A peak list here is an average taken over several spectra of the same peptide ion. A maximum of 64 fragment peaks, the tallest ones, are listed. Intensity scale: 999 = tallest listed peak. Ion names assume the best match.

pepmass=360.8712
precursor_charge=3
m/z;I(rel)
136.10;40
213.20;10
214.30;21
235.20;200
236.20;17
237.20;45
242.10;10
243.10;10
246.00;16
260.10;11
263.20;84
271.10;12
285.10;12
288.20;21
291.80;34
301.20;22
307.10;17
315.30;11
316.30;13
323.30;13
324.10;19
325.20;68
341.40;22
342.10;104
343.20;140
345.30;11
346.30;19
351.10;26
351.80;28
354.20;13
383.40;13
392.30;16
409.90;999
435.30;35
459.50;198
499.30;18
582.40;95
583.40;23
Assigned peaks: 288.20 is y2 +IR, 435.30 is y3 +F, 582.40 is y4 +F, 291.80 is y4²⁺, 409.90 is y6²⁺ +VH, 459.50 is y7²⁺ +V, 263.20 is b2 +YV, 235.20 is a2, 583.40 is y4+i
Proposed peptides:
  YVVHFFIR: 99%
PTMs: none | Chemical formula: C55H77N13O10

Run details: Organism(s): Schizosaccharomyces pombe. Fragmentation used: CID. Fragment tolerance: 0.5 m/z.